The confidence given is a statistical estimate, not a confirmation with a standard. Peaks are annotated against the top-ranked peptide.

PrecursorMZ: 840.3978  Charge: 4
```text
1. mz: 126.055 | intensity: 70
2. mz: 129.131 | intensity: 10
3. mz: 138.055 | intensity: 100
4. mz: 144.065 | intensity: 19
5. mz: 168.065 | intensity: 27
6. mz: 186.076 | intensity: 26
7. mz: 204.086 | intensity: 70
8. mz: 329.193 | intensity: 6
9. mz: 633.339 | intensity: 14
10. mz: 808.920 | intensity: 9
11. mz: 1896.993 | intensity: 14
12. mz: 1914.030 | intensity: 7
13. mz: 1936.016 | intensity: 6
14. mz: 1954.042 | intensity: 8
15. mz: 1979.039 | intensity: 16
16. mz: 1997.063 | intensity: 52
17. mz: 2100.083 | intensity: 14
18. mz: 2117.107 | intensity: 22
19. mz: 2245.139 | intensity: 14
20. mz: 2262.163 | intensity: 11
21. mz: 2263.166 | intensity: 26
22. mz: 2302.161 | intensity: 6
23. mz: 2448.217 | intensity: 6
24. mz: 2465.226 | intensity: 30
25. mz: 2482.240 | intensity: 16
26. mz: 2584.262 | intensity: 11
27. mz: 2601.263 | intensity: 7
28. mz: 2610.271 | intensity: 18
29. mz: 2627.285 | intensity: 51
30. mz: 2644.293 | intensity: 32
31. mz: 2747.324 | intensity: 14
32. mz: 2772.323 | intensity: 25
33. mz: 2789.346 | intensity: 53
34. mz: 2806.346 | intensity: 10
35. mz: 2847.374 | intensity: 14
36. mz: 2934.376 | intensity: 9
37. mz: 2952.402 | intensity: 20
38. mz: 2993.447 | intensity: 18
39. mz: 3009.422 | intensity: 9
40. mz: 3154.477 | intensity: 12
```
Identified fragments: -
Proposed sequence: unknown
Measured neutral mass: 3357.562 Da

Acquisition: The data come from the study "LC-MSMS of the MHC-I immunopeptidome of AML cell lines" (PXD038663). The origin of the sample is Homo sapiens. Conditions of this sample: strain: THP-1; material: cells; health: childhood acute monocytic leukemia; extract: MHC-I immunoprecipitated peptides (W6/32); medium: RPMI 1640 with 10% FBS. Peptides were produced with trypsin as the protease. Acquisition instrument: Orbitrap Exploris 480.